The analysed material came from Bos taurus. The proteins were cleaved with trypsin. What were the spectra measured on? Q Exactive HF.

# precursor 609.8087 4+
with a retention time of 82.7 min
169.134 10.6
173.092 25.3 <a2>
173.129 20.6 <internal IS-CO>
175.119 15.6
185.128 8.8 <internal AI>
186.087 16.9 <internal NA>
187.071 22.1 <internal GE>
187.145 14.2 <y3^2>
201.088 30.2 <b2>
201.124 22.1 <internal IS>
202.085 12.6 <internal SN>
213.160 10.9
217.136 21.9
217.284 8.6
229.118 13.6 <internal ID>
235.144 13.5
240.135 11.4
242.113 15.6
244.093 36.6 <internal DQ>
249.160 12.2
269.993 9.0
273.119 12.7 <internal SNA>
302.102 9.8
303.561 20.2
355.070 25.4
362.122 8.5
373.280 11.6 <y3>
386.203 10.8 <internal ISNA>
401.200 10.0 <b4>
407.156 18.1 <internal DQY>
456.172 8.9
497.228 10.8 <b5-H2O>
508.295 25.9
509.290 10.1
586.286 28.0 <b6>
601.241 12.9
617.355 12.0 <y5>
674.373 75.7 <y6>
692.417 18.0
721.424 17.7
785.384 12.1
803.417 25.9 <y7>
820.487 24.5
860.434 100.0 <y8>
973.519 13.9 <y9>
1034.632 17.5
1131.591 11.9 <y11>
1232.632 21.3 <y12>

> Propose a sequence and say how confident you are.
1) AEISNAIDQYVTGTIGEGEDLIK [very high]

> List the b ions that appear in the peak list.
b2, b4 and b6.